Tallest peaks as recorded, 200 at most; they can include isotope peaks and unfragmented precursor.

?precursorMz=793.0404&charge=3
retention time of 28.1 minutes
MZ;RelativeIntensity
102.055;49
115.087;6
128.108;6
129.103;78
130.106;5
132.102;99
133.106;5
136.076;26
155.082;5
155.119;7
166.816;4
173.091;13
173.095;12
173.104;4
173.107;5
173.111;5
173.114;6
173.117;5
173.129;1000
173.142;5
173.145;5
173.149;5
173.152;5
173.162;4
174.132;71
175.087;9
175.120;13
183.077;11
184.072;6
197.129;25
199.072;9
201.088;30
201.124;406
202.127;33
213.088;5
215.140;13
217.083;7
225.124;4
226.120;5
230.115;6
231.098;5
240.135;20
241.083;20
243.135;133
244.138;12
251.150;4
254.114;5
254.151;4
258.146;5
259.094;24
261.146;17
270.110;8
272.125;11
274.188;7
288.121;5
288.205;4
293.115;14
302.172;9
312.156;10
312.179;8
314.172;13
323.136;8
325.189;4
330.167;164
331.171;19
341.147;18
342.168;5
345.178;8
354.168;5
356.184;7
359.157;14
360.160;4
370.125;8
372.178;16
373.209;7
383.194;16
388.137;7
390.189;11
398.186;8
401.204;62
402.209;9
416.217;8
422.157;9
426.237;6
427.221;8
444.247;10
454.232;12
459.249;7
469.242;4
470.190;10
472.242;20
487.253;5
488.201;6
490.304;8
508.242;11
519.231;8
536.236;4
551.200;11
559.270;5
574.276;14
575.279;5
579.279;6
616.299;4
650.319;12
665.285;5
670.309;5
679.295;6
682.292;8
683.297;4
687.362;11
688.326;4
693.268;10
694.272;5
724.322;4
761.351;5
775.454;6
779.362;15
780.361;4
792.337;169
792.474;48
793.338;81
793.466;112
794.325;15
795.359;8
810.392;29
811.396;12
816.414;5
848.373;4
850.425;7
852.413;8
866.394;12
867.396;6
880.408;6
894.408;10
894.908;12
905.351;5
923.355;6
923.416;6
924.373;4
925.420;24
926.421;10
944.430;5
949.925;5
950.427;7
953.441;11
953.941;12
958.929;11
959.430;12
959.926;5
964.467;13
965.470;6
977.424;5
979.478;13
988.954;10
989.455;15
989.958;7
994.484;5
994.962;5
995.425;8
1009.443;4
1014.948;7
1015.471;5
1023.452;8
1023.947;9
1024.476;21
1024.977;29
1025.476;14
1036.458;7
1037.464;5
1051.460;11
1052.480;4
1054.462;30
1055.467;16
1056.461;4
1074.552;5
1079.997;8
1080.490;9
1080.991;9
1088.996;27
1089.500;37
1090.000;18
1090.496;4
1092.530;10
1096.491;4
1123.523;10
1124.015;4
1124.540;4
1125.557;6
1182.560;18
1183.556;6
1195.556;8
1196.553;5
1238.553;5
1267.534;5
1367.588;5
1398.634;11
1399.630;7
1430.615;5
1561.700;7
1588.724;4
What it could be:
* SLEAASEKYSEKEDKYEEEI (confident)
Theoretical neutral mass: 2376.0856 Da | Mass error: +5.8 ppm | Share of listed intensity explained: 69% | Bond coverage: 16 of 19 | Source protein: Tropomyosin alpha-4 chain (TPM4, P67936) | Position in protein: 170-189 | Species: Homo sapiens | Precursor neutral mass: 2376.099 Da
Fragment matches:
y1	132.102
y2	261.146
y3	390.189
y4	519.231
y5	682.292
y6	810.392
y7	925.420
y8	1054.462
y9	1182.560
y11	1398.634
y12	1561.700
y15++	953.441
y16++	988.954
y17++	1024.476
y18++	1088.996
b2	201.124
b3	330.167
b4	401.204
b5	472.242
b6	559.270
b8	816.414
b9	979.478
b11	1195.556
y2-H2O	243.135
y3-H2O	372.178
y8-H2O	1036.458
y15-H2O++	944.430
y17-H2O++	1015.471
y18-H2O++	1079.997
b3-H2O	312.156
b4-H2O	383.194
b5-H2O	454.232
b7-H2O	670.309
a2	173.129
a3	302.172
a4	373.209
a5	444.247
int. EA-CO	173.095
int. EA-H2O	183.077
int. SE-H2O	199.072
int. EA	201.088
int. SE	217.083
int. AAS	230.115
int. EE-CO	231.098
int. EK-H2O	240.135
int. EE-H2O	241.083
int. EAA-H2O	254.114
int. EK	258.146
int. EE	259.094
int. ASE-H2O	270.110
int. EAA	272.125
int. ASE	288.121
int. YE	293.115
int. LEA	314.172
int. SEK	345.178
int. EAAS	359.157
int. EEE-H2O	370.125
int. EEE	388.137
int. ASEK	416.217
int. YEE	422.157
int. SEKY	508.242
int. EDKY	536.236
int. YEEE	551.200
imm. E	102.055
imm. Y	136.076
y1 M+1	133.106
b2 M+1	202.127
y2-H2O M+1	244.138
b3 M+1	331.171
int. EAAS M+1	360.160
b4 M+1	402.209
y5 M+1	683.297
y6 M+1	811.396
y7 M+1	926.421
y15++ M+1	953.941
y16++ M+1	989.455
y16++ M+2	989.958
y17++ M+1	1024.977
y17++ M+2	1025.476
y8-H2O M+1	1037.464
y8 M+1	1055.467
y18-H2O++ M+1	1080.490
y18-H2O++ M+2	1080.991
y18++ M+1	1089.500
y18++ M+2	1090.000
y18++ M+3	1090.496
y9 M+1	1183.556
b11 M+1	1196.553
y11 M+1	1399.630

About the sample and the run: The origin of the sample is Homo sapiens. The sample: clinical group: histologically normal; time: adult; material: B cells; extract: basic reversed-phase peptide fractionation; method: basic reversed-phase fractionation, LTQ Orbitrap Velos; fraction: 03. MS/MS fragmentation: HCD.